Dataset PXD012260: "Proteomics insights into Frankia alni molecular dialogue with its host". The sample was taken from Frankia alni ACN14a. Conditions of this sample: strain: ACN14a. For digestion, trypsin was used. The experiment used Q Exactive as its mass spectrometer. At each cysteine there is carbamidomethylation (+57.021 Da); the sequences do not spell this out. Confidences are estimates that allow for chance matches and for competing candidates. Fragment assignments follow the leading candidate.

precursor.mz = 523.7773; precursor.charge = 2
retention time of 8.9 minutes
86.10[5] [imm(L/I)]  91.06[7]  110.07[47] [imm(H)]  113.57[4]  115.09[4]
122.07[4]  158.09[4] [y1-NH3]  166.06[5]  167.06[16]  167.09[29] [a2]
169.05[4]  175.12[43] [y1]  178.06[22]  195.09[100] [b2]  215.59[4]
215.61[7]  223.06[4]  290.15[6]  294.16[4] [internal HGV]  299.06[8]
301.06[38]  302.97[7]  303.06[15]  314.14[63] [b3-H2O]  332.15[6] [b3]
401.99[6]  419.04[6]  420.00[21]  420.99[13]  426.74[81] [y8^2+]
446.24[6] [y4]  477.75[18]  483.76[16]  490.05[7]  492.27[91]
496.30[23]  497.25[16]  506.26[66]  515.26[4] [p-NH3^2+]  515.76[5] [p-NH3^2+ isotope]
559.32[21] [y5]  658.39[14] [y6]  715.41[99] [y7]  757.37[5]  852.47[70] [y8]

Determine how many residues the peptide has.
Number of residues: 10.

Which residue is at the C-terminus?
R (arginine).

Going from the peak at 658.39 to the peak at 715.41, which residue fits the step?
Delta = 57.02; match: glycine (G) (residue mass 57.02).

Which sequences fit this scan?
GHHGVLAAER
Confidence in the match: near certain
Not ruled out: none close

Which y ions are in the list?
y1, y4, y5, y6, y7 and y8.

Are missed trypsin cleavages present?
There are none.

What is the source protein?
7,8-dihydroneopterin aldolase (folB, Q0RB56), residues 23 to 32.

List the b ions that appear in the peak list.
b2 and b3.